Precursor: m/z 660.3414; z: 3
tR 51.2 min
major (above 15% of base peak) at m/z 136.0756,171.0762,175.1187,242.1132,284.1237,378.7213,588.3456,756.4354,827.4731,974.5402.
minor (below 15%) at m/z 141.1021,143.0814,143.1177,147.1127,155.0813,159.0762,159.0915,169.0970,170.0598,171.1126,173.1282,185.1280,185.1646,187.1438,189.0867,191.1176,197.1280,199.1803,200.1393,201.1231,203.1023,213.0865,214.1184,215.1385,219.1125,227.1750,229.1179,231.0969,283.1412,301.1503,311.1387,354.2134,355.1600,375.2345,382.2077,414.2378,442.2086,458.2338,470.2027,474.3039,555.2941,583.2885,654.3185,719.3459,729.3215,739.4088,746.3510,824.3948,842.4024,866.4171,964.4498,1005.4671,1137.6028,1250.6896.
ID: STAPGEWLYFAPANVTVR
Confidence: 0.99
Mods: none
Elemental formula: C92H135N23O26
Error: +3.8 ppm
Bond coverage: 10 of 17
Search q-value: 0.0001
Protein match: Uncharacterized protein (RIL182_03338, C7GF25)
Precursor neutral mass: 1978.002 Da
Fragment ions:
imm. Y: 136.0756
AP-CO internal: 141.1021
PG internal: 155.0813
imm. W: 159.0915
AP internal: 169.0970
b2-H2O: 171.0762
VT-CO internal: 173.1282
y1: 175.1187
b2: 189.0867
FA-CO internal: 191.1176
VT internal: 201.1231
NV internal: 214.1184
FA internal: 219.1125
b3-H2O: 242.1132
PAN internal: 283.1412
PGE internal: 284.1237
YF internal: 311.1387
APGE internal: 355.1600
y3: 375.2345
y7^2: 378.7213
PANV internal: 382.2077
y8^2: 414.2378
PGEW internal: 470.2027
y4: 474.3039
PGEWL internal: 583.2885
y5: 588.3456
b7: 729.3215
y7-NH3: 739.4088
PGEWLY internal: 746.3510
y7: 756.4354
b8-H2O: 824.3948
y8: 827.4731
b8: 842.4024
y9: 974.5402
b9: 1005.4671
y10: 1137.6028
y11: 1250.6896

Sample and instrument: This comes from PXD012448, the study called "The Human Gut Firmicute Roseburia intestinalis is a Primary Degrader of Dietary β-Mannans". Source species: Roseburia intestinalis L1-82. Experimental condition: strain: L1-82; genome: PRJNA30005; medium: YCFA with 0.5% glucose; time: mid-exponential phase. Digest: trypsin. Fragmentation: HCD; instrument: Q Exactive.